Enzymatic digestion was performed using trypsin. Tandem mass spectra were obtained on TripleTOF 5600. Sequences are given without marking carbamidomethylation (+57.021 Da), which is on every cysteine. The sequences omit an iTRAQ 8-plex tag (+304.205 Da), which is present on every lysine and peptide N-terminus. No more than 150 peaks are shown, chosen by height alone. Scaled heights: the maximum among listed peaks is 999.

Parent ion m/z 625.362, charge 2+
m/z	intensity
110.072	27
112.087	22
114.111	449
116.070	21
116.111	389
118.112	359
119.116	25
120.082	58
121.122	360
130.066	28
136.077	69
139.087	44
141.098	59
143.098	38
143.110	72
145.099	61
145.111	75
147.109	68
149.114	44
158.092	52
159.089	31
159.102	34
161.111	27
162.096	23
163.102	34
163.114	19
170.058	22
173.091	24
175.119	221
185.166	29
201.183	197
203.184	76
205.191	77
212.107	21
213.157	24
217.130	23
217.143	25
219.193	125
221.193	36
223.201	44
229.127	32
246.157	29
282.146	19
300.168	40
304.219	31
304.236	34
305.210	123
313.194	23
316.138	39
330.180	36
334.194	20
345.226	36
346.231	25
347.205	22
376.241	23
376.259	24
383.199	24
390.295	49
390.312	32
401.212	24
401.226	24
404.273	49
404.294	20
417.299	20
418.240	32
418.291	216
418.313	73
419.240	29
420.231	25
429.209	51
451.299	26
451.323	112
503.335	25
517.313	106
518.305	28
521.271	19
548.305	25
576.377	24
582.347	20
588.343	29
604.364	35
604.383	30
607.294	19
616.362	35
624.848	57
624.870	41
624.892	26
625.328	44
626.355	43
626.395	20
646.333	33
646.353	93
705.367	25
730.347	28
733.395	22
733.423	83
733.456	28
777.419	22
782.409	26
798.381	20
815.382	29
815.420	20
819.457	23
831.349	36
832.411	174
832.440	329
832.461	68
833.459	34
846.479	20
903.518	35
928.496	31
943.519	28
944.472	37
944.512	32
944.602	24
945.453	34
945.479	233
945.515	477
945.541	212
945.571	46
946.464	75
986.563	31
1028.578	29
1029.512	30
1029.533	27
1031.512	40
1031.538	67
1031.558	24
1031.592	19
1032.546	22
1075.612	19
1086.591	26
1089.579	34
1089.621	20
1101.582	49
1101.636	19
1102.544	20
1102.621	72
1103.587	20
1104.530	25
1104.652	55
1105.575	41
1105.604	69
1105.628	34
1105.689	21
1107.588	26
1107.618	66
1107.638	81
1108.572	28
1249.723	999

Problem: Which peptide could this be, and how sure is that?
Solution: LWEVATAR
P(correct): 0.99

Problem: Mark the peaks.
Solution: 1249.723 precursor, 114.111 reporter, 116.111 reporter, 121.122 reporter, 118.112 reporter, 832.440 y7, 175.119 y1, 418.291 b1, 517.313 y5, 646.353 y6, 733.423 b3, 158.092 y1-NH3, 390.295 a1, 330.180 y3-NH3, 616.362 precursor-H2O++, 903.518 b5, 229.127 y2-NH3, 418.240 y4, 986.563 b6-H2O, 159.089 immonium W, 604.383 b2, 246.157 y2, 119.116 reporter, 401.212 y4-NH3, 576.377 a2, 112.087 immonium R-NH3, 347.205 y3, 815.420 y7-NH3, 1075.612 b7

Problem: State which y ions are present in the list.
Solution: y1, y2, y3, y4, y5, y6 and y7.

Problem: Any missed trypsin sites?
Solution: No missed sites.

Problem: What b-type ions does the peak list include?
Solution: b1, b2, b3, b5 and b7.